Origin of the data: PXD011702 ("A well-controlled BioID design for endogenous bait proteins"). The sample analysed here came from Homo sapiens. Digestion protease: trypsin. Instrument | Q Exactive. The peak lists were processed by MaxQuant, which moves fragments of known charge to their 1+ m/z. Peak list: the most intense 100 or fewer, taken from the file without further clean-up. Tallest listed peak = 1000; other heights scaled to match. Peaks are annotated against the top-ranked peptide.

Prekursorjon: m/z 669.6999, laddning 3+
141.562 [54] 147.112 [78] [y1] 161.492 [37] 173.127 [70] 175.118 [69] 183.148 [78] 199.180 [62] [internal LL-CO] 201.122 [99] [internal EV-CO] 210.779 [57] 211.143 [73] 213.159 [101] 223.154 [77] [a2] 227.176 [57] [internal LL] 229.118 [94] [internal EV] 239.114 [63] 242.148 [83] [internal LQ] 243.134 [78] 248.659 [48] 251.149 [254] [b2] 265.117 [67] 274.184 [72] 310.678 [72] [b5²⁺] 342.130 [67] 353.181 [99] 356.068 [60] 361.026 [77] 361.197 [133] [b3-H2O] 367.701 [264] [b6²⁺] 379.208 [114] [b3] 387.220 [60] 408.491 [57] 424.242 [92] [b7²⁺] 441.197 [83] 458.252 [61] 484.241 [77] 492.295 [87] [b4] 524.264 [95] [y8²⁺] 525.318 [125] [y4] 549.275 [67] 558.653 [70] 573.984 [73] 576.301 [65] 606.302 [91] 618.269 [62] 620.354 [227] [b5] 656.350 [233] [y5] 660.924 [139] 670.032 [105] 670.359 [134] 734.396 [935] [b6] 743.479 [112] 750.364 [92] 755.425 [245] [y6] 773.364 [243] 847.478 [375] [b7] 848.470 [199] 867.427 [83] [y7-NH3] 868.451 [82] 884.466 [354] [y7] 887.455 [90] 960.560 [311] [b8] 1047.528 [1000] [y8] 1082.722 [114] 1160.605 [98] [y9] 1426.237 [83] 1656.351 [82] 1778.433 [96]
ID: HLQLQNLLYEVMHLQK, firm, 99%
PTMs: none; Elemental formula: C91H147N25O24S; Calculated monoisotopic mass: 2006.0772 Da; Explained intensity: 62%; Protein's organism: Homo sapiens; Observed mass: 2006.078 Da